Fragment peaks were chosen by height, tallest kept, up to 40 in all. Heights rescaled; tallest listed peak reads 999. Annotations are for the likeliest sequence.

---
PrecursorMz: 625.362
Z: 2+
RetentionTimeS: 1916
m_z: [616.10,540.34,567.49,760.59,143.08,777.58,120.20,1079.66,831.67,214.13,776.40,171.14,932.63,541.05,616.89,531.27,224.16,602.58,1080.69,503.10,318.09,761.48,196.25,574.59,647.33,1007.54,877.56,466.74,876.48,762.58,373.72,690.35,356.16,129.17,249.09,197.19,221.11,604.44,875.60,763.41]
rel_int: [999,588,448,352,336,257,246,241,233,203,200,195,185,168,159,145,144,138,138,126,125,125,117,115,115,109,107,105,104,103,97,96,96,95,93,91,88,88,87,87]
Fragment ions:
574.59: y(5)
760.59: y(7) +GE
831.67: y(8) +A
932.63: y(9) +T
1079.66: y(10) +F
540.34: y(10)++
171.14: b(2) +AV
318.09: b(3) +F
129.17: y(1)-H2O
143.08: a(2)
616.10: precursor-H2O++
120.20: Imm-F
761.48: y(7) isotope
1080.69: y(10) isotope
Interpretation: AVFTAGEVVTKK (90%)
Mods: none
Elemental formula: C57H96N14O17
Theoretical neutral mass: 1248.7078 Da
Share of listed intensity explained: 53%
Backbone bonds with an ion: 5 of 11
Observed mass: 1248.709 Da

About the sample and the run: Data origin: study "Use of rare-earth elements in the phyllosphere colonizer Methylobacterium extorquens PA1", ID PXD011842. Sample species: Methylorubrum extorquens PA1. The study examines how rare-earth elements such as La3+ regulate methanol dehydrogenases and other proteins in the phyllosphere bacterium Methylobacterium extorquens PA1. Proteomes of bacteria recovered from Arabidopsis thaliana leaves (in planta) were compared with those of bacteria grown on plates, and La3+-regulated proteins were identified in defined media. The sample: strain: PA1; material: bacterial cells. The proteins had been digested by trypsin. Tandem mass spectra were obtained on Orbitrap Fusion by means of HCD fragmentation. Fragment m/z values are accurate only to about 0.5.